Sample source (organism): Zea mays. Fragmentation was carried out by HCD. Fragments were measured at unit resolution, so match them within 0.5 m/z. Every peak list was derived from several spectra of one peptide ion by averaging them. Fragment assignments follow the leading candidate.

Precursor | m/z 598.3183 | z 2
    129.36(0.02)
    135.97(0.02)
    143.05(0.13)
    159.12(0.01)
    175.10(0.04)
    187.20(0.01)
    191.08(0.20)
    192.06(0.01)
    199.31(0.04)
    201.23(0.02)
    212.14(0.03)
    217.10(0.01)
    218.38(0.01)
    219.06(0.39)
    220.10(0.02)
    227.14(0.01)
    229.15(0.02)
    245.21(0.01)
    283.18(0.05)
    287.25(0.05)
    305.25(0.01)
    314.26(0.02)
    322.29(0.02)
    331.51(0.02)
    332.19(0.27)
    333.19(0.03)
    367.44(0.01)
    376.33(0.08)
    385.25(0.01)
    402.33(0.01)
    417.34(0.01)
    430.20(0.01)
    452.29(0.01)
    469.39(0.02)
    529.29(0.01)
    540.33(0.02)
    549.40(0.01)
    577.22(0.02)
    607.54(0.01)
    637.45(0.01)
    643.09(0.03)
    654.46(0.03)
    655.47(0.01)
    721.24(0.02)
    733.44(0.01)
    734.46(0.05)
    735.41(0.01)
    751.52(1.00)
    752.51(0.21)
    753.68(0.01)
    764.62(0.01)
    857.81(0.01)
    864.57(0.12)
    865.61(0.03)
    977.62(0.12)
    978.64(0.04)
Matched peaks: y1 +R (175.10), y5 (654.46), y6 +P (751.52), y6^2 (376.33), y7 +I (864.57), y8 +L (977.62), b2 +SM (219.06), b3 +L (332.19), y6-17 (734.46), a2 (191.08), y5 M+1 (655.47), y6-17 M+1 (735.41), y6 M+1 (752.51), y7 M+1 (865.61), y8 M+1 (978.64)
What it could be:
  SMLIPNAFFR | very strong, 99%
Molecular formula: C56H86N14O13S | Calculated monoisotopic mass: 1194.6219 Da | Matched intensity: 76% | Bond coverage: 5 of 9